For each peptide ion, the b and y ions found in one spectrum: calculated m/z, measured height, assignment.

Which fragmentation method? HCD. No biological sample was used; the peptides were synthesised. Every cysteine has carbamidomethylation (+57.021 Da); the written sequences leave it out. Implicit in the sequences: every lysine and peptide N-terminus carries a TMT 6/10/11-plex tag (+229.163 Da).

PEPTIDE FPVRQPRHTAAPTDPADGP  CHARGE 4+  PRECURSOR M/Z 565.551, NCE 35
116.071 21 y1+
173.092 19 y2+
288.119 2 y3+
365.234 1 b4++
377.239 1 b1+
497.623 5 b11+++
529.974 1 b12+++
555.840 1 b7++
563.656 4 b13+++
601.999 100 b14+++
634.350 8 b15+++
658.029 5 b16+++
696.371 12 b17+++
715.378 4 b18+++
745.931 3 b11++
902.494 10 b14++

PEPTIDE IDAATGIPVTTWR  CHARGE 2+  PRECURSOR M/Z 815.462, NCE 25
175.119 24 y1+
343.254 44 b1+
361.198 6 y2+
458.281 100 b2+
462.246 3 y3+
529.318 23 b3+
563.294 5 y4+
600.355 28 b4+
701.403 23 b5+
758.425 20 b6+
759.415 65 y6+
871.509 93 b7+
872.499 40 y7+
929.520 19 y8+
1030.568 23 y9+
1067.630 13 b9+
1101.605 17 y10+
1168.677 7 b10+
1172.642 67 y11+
1269.725 8 b11+
1287.669 40 y12+
1455.804 7 b12+

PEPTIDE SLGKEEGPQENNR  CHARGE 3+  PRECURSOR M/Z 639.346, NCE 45
175.119 100 y1+
289.162 9 y2+
317.202 34 b1+
403.205 25 y3+
422.786 12 b4++
430.286 13 b2+
487.308 22 b3+
532.247 8 y4+
551.829 22 b6++
580.340 51 b7++
628.866 10 b8++
692.895 12 b9++
757.359 10 y6+
814.380 42 y7+
871.460 6 b12++
943.423 14 y8+
1072.465 7 y9+

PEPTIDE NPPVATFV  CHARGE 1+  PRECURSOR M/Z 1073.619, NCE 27
344.213 32 b1+
441.266 9 b2+
633.361 2 y6+
637.387 19 b4+
708.424 17 b5+
730.413 100 y7+
809.472 13 b6+
956.540 12 b7+